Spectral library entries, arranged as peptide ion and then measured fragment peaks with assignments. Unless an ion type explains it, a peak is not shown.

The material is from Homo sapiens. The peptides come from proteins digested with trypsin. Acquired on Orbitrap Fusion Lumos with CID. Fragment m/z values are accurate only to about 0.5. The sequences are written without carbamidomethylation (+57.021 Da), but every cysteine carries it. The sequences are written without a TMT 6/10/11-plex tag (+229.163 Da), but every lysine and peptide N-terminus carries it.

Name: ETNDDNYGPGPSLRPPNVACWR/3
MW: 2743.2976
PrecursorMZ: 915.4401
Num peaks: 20
689.35 53 b4
690.33 17 b4 isotope
803.77 16 y14++
804.40 100 b5
805.35 39 y6
832.78 30 y15++
873.54 61 b14++
885.39 23 y7-NH3
970.90 41 y17++ or b16++
999.48 64 y8
1000.46 47 y8 isotope
1081.44 16 b7
1082.48 12 b7 isotope
1112.92 30 b19++
1138.46 33 b8
1139.48 20 b8 isotope
1143.51 15 y20++
1192.86 27 b20++
1193.93 51 y21++
1285.86 28 b21++
Est. probability: 99%

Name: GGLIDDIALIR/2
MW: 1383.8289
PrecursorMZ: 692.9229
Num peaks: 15
457.28 19 b3
458.43 6 b3 isotope
570.46 11 b4
585.40 96 y5
586.34 6 y5 isotope
683.92 59 precursor-H2O++
685.41 29 b5
700.43 31 y6
800.42 100 b6
815.55 20 y7
913.54 7 b7
928.53 9 y8
984.54 20 b8
1097.66 21 b9
1210.68 13 b10
Est. probability: 99%

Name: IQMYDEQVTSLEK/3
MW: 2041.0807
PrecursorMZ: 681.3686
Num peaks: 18
376.23 31 y1
377.24 7 y1 isotope
403.93 4 y5++
487.28 5 y2-H2O
505.33 100 y2
506.26 36 y2 isotope
569.50 13 b7++
618.49 32 y3
660.44 33 b9-H2O++
669.71 45 b9++
713.18 7 b10++
760.26 22 b11-H2O++
765.37 3 b4
769.75 17 b11++
806.50 12 y5
807.42 7 y5 isotope
1137.48 4 b7
1236.54 3 b8
Est. probability: 99%

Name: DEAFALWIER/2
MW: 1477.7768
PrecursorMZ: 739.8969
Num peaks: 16
345.26 26 b1
474.20 36 b2
545.24 19 b3
603.33 17 y4
692.35 33 b4
716.44 18 y5
730.87 76 precursor-H2O++
763.42 56 b5
787.43 26 y6
876.44 100 b6
934.56 28 y7
1005.49 50 y8
1062.48 48 b7
1134.57 45 y9
1175.59 23 b8
1304.58 43 b9
Est. probability: 99%

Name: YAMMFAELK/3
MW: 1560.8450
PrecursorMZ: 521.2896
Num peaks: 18
309.90 4 y3++
336.36 2 y4-H2O++
345.40 5 y4++
376.29 74 y1
377.29 20 y1 isotope
418.98 4 y5++
437.46 23 b5++
473.04 55 b6++
489.36 25 y2
515.58 3 precursor-H2O+++
537.56 56 b7++
594.29 100 b8++
618.40 12 y3
689.40 2 y4
726.35 10 b4
873.45 5 b5
944.44 3 b6
1073.60 5 b7
Est. probability: 99%